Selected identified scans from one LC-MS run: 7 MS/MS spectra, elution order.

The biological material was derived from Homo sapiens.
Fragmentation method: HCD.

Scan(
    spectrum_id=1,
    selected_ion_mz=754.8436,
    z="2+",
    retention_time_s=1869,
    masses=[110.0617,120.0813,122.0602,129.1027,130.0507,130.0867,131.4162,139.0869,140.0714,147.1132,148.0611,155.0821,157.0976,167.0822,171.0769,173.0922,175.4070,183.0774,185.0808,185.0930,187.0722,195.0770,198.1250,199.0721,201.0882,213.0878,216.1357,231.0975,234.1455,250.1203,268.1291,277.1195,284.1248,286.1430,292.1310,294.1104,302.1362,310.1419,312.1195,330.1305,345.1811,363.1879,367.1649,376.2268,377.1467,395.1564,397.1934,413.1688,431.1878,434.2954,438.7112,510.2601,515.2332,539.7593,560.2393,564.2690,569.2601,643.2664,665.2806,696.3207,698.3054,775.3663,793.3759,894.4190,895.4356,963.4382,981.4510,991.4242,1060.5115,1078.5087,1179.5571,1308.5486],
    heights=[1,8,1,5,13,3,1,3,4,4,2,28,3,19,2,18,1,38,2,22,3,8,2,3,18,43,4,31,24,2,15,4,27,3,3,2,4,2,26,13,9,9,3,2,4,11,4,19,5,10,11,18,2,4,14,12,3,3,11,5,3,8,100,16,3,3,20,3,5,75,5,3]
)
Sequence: EAETPSTPGEFESK
Confidence in the match: very strong, 99%
Marked peaks: 147.1132 -> y1 +K, 234.1455 -> y2 +S, 363.1879 -> y3 +E, 510.2601 -> y4 +F, 696.3207 -> y6 +GE, 793.3759 -> y7 +P, 397.1934 -> y7 2+, 894.4190 -> y8 +T, 981.4510 -> y9 +S, 1078.5087 -> y10 +P, 539.7593 -> y10 2+, 1179.5571 -> y11 +T, 201.0882 -> b2 +EA, 330.1305 -> b3 +E, 129.1027 -> y1-H2O, 130.0867 -> y1-NH3, 216.1357 -> y2-H2O, 345.1811 -> y3-H2O, 775.3663 -> y7-H2O, 438.7112 -> y8-H2O 2+, 963.4382 -> y9-H2O, 183.0774 -> b2-H2O, 312.1195 -> b3-H2O, 413.1688 -> b4-H2O, 698.3054 -> b7-H2O, 173.0922 -> a2, 302.1362 -> a3, 155.0821 -> internal-PG, 157.0976 -> internal-PS-CO, 167.0822 -> internal-PS-H2O, 185.0930 -> internal-PS, 187.0722 -> internal-GE, 213.0878 -> internal-ET-H2O, 231.0975 -> internal-ET, 268.1291 -> internal-TPS-H2O, 277.1195 -> internal-EF, 284.1248 -> internal-PGE, 286.1430 -> internal-TPS, 560.2393 -> internal-PGEFE, 569.2601 -> internal-PSTPGE, 120.0813 -> imm(F)

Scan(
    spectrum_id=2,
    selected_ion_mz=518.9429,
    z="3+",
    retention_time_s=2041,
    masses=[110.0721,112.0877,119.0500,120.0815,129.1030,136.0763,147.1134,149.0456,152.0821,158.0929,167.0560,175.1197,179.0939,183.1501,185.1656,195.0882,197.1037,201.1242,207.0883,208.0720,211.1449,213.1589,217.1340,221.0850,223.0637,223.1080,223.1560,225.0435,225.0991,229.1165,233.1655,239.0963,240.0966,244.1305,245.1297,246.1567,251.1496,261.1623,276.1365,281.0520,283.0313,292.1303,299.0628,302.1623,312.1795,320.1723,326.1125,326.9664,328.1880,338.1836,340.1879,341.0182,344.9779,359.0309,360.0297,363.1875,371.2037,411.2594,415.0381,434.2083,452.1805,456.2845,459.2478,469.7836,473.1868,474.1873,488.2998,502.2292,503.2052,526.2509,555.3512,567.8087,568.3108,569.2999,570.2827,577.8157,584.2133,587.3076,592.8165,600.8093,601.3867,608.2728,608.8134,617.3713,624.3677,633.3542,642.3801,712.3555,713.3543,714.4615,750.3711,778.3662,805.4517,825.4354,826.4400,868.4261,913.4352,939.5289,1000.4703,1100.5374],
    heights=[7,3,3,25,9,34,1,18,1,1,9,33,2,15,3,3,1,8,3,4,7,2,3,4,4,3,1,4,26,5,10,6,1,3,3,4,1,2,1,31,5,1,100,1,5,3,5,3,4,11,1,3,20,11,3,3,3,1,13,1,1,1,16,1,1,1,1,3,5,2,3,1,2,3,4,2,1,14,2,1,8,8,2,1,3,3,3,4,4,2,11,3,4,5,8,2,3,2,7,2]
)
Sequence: KDLVVSYYQFHR
Confidence in the match: very strong, 99%
Marked peaks: 175.1197 -> y1 +R, 312.1795 -> y2 +H, 459.2478 -> y3 +F, 587.3076 -> y4 +Q, 750.3711 -> y5 +Y, 913.4352 -> y6 +Y, 1000.4703 -> y7 +S, 244.1305 -> b2 +KD, 456.2845 -> b4 +LV, 555.3512 -> b5 +V, 642.3801 -> b6 +S, 805.4517 -> b7 +Y, 158.0929 -> y1-NH3, 569.2999 -> y4-H2O, 570.2827 -> y4-NH3, 340.1879 -> b3-NH3, 328.1880 -> internal-DLV, 110.0721 -> imm(H), 112.0877 -> imm(R-NH3), 120.0815 -> imm(F), 136.0763 -> imm(Y)

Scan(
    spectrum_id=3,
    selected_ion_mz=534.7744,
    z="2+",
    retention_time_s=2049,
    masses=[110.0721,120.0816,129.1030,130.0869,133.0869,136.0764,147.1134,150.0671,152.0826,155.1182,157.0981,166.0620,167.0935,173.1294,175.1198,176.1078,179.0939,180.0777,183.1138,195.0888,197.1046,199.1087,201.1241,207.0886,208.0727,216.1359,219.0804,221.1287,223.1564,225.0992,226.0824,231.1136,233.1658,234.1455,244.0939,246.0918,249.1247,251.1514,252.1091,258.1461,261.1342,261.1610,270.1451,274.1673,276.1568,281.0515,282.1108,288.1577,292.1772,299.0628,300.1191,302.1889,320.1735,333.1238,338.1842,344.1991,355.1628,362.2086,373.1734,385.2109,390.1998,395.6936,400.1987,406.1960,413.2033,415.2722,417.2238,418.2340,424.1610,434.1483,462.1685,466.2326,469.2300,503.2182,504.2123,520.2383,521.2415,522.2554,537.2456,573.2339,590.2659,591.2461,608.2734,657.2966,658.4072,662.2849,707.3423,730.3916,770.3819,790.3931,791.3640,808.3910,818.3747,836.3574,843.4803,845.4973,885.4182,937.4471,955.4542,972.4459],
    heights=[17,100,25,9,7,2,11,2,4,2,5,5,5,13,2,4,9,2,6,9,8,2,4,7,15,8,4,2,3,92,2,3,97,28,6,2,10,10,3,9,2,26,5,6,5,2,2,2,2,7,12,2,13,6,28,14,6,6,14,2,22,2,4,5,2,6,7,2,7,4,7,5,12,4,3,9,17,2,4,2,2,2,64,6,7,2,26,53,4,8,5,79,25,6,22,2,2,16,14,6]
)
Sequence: IFTVSMNEK
Confidence in the match: very strong, 99%
Marked peaks: 147.1134 -> y1 +K, 276.1568 -> y2 +E, 390.1998 -> y3 +N, 521.2415 -> y4 +M, 608.2734 -> y5 +S, 707.3423 -> y6 +V, 808.3910 -> y7 +T, 955.4542 -> y8 +F, 261.1610 -> b2 +IF, 362.2086 -> b3 +T, 129.1030 -> y1-H2O, 130.0869 -> y1-NH3, 258.1461 -> y2-H2O, 373.1734 -> y3-NH3, 504.2123 -> y4-NH3, 590.2659 -> y5-H2O, 591.2461 -> y5-NH3, 791.3640 -> y7-NH3, 395.6936 -> y7-H2O 2+, 937.4471 -> y8-H2O, 469.2300 -> y8-H2O 2+, 344.1991 -> b3-H2O, 233.1658 -> a2, 173.1294 -> internal-TV-CO, 183.1138 -> internal-TV-H2O, 201.1241 -> internal-TV, 219.0804 -> internal-SM, 221.1287 -> internal-FT-CO, 226.0824 -> internal-NE-H2O, 231.1136 -> internal-FT-H2O, 244.0939 -> internal-NE, 246.0918 -> internal-MN, 249.1247 -> internal-FT, 270.1451 -> internal-TVS-H2O, 288.1577 -> internal-TVS, 333.1238 -> internal-SMN, 462.1685 -> internal-SMNE, 120.0816 -> imm(F)

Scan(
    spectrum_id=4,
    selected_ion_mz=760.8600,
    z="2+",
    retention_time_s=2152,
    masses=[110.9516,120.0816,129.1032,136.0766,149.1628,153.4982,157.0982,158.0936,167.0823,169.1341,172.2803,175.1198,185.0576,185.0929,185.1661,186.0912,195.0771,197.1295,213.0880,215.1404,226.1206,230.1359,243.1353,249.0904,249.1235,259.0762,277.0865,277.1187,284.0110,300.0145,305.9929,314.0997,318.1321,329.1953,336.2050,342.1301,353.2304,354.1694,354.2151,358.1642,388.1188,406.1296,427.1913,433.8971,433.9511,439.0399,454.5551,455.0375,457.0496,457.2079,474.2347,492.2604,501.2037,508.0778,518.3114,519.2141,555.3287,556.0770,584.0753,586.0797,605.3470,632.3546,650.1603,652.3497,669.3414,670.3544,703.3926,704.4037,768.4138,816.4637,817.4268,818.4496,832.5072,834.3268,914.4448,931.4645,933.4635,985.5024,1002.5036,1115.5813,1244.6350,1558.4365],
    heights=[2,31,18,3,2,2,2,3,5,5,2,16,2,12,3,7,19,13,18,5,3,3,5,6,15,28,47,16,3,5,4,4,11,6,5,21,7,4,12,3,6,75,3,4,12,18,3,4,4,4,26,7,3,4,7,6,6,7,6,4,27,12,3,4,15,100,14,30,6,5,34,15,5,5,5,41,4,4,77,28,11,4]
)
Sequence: M[Oxidation]EEIANFPVRPSD
Confidence in the match: very strong, 99%
Marked peaks: 318.1321 -> y3 +PSD, 474.2347 -> y4 +R, 670.3544 -> y6 +PV, 817.4268 -> y7 +F, 931.4645 -> y8 +N, 1002.5036 -> y9 +A, 1115.5813 -> y10 +I, 1244.6350 -> y11 +E, 277.0865 -> b2 +M[Oxidation]E, 406.1296 -> b3 +E, 519.2141 -> b4 +I, 457.2079 -> y4-NH3, 652.3497 -> y6-H2O, 914.4448 -> y8-NH3, 213.0880 -> b2-CH4SO, 259.0762 -> b2-H2O, 342.1301 -> b3-CH4SO, 388.1188 -> b3-H2O, 501.2037 -> b4-H2O, 834.3268 -> b7-NH3, 249.0904 -> a2, 157.0982 -> internal-PS-CO, 167.0823 -> internal-PS-H2O, 169.1341 -> internal-PV-CO, 185.0929 -> internal-PS, 197.1295 -> internal-PV, 215.1404 -> internal-EI-CO, 243.1353 -> internal-EI, 353.2304 -> internal-PVR, 120.0816 -> imm(F)

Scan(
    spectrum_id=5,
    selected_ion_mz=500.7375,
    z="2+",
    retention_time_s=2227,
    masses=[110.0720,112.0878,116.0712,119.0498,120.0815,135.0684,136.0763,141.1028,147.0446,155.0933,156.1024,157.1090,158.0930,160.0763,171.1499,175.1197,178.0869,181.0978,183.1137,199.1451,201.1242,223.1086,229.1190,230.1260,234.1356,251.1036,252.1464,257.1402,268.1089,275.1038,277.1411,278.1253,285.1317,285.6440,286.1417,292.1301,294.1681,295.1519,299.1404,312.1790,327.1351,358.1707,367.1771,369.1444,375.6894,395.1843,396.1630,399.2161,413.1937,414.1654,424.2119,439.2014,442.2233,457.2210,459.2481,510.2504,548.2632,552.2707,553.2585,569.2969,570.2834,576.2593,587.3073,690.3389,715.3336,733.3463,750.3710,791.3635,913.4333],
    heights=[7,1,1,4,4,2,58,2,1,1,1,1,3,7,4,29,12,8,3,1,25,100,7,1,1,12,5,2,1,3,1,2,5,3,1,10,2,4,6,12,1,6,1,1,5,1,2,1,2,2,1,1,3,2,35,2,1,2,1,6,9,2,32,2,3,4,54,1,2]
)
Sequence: SYYQFHR
Confidence in the match: very strong, 99%
Marked peaks: 175.1197 -> y1 +R, 312.1790 -> y2 +H, 459.2481 -> y3 +F, 587.3073 -> y4 +Q, 750.3710 -> y5 +Y, 375.6894 -> y5 2+, 913.4333 -> y6 +Y, 457.2210 -> y6 2+, 251.1036 -> b2 +SY, 414.1654 -> b3 +Y, 157.1090 -> y1-H2O, 158.0930 -> y1-NH3, 294.1681 -> y2-H2O, 295.1519 -> y2-NH3, 442.2233 -> y3-NH3, 569.2969 -> y4-H2O, 570.2834 -> y4-NH3, 285.6440 -> y4-NH3 2+, 733.3463 -> y5-NH3, 367.1771 -> y5-NH3 2+, 223.1086 -> a2, 292.1301 -> internal-YQ, 299.1404 -> internal-YY-CO, 327.1351 -> internal-YY, 413.1937 -> internal-QFH, 439.2014 -> internal-YQF, 576.2593 -> internal-YQFH, 110.0720 -> imm(H), 112.0878 -> imm(R-NH3), 120.0815 -> imm(F), 136.0763 -> imm(Y)

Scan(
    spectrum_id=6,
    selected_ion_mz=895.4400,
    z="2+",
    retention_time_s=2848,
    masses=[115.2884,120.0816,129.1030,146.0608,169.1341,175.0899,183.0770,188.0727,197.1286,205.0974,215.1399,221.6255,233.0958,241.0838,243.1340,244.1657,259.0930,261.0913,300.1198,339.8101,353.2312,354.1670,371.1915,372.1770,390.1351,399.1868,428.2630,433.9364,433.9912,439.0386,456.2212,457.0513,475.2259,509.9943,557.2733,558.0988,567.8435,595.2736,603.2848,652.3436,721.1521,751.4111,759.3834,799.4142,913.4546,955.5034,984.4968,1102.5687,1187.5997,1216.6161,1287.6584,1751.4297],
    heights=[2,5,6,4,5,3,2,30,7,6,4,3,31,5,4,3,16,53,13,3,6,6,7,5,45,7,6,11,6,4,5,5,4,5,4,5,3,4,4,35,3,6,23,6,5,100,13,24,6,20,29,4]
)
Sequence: MEEIANFPVRPSDVW
Confidence in the match: very strong, 99%
Marked peaks: 205.0974 -> y1 +W, 603.2848 -> y5, 759.3834 -> y6 +R, 955.5034 -> y8 +PV, 1102.5687 -> y9 +F, 1216.6161 -> y10 +N, 1287.6584 -> y11 +A, 261.0913 -> b2 +ME, 390.1351 -> b3 +E, 1187.5997 -> b10, 233.0958 -> a2, 169.1341 -> internal-PV-CO, 197.1286 -> internal-PV, 215.1399 -> internal-EI-CO, 241.0838 -> internal-EE-H2O, 243.1340 -> internal-EI, 259.0930 -> internal-EE, 300.1198 -> internal-PSD, 353.2312 -> internal-PVR, 354.1670 -> internal-EEI-H2O, 372.1770 -> internal-EEI, 399.1868 -> internal-PSDV, 456.2212 -> internal-RPSD, 652.3436 -> internal-PVRPSD, 120.0816 -> imm(F)

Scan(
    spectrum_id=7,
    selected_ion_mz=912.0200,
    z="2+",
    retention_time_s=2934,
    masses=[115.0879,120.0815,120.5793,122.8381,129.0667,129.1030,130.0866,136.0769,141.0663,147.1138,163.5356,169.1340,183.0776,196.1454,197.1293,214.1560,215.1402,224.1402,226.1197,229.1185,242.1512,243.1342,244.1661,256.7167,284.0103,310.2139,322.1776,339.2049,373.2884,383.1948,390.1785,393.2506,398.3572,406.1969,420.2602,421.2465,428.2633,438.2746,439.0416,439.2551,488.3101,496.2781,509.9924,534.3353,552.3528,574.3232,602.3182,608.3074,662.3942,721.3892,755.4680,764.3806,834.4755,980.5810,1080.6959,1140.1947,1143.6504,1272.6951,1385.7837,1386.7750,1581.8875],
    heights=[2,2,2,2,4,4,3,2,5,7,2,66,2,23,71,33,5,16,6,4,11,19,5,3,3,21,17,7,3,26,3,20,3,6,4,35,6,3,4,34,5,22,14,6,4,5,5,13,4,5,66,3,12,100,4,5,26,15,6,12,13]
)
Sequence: QLPVLEYPQPGLDIIK
Confidence in the match: very strong, 99%
Marked peaks: 147.1138 -> y1 +K, 373.2884 -> y3 +II, 488.3101 -> y4 +D, 755.4680 -> y7 +PGL, 980.5810 -> y9 +PQ, 1143.6504 -> y10 +Y, 1272.6951 -> y11 +E, 1385.7837 -> y12 +L, 1581.8875 -> y14 +PV, 242.1512 -> b2 +QL, 339.2049 -> b3 +P, 438.2746 -> b4 +V, 129.1030 -> y1-H2O, 130.0866 -> y1-NH3, 224.1402 -> b2-H2O, 322.1776 -> b3-NH3, 420.2602 -> b4-H2O, 421.2465 -> b4-NH3, 534.3353 -> b5-NH3, 662.3942 -> b6-H2O, 214.1560 -> a2, 169.1340 -> internal-PV-CO, 197.1293 -> internal-PV, 215.1402 -> internal-LE-CO, 226.1197 -> internal-PQ, 229.1185 -> internal-LD, 243.1342 -> internal-LE, 310.2139 -> internal-LPV, 383.1948 -> internal-PGLD, 406.1969 -> internal-LEY, 439.2551 -> internal-PVLE, 496.2781 -> internal-PGLDI, 602.3182 -> internal-PVLEY, 608.3074 -> internal-PQPGLD, 136.0769 -> imm(Y)